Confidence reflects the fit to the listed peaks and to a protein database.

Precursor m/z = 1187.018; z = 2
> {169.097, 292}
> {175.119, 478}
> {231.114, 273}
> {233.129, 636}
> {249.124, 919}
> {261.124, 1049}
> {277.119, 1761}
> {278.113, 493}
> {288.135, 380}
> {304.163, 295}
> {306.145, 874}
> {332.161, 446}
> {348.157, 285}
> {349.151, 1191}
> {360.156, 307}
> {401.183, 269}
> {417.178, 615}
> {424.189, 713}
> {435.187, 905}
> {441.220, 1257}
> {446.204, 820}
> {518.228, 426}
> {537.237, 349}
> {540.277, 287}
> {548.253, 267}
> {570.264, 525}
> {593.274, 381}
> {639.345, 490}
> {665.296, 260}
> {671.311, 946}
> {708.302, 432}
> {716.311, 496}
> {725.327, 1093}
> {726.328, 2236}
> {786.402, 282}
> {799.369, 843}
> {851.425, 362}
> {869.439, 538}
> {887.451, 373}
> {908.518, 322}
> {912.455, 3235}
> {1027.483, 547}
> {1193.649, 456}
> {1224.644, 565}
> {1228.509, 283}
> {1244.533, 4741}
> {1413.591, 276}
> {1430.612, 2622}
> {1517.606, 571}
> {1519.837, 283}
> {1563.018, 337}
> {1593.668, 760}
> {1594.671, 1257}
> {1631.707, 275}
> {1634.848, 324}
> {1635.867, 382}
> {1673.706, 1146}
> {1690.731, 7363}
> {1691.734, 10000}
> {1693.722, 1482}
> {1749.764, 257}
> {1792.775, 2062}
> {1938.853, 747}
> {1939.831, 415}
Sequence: SAFEFTPYWGC[Carbamidomethyl]DLQTEHER - very strong
Modified residues: carbamidomethylation on C11
Theoretical neutral mass: 2372.0168 Da
Matched intensity: 70%
Bond coverage: 14 of 18
What each peak is:
| m/z | ion |
|---|---|
| 175.12 | y1 +R |
| 304.16 | y2 +E |
| 441.22 | y3 +H |
| 570.26 | y4 +E |
| 671.31 | y5 +T |
| 799.37 | y6 +Q |
| 912.46 | y7 +L |
| 1027.48 | y8 +D |
| 1244.53 | y10 +GC[Carbamidomethyl] |
| 1430.61 | y11 +W |
| 1593.67 | y12 +Y |
| 1690.73 | y13 +P |
| 1938.85 | y15 +FT |
| 306.15 | b3 +SAF |
| 435.19 | b4 +E |
| 1413.59 | y11-NH3 |
| 1673.71 | y13-NH3 |
| 288.14 | b3-H2O |
| 417.18 | b4-H2O |
| 665.30 | b6-H2O |
| 231.11 | internal FT-H2O |
| 233.13 | internal PY-CO |
| 249.12 | internal FT |
| 261.12 | internal PY |
| 277.12 | internal FE |
| 348.16 | internal AFE |
| 424.19 | internal FEF |
| 548.25 | internal TPYW |
| 1594.67 | y12 iso1 |
| 1691.73 | y13 iso1 |

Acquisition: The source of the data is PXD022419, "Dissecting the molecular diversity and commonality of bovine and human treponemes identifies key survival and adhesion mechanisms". Conditions of this sample: organism: Treponema phagedenis; material: cell pellet. Digestion was done with trypsin. Analysis was carried out on Q Exactive.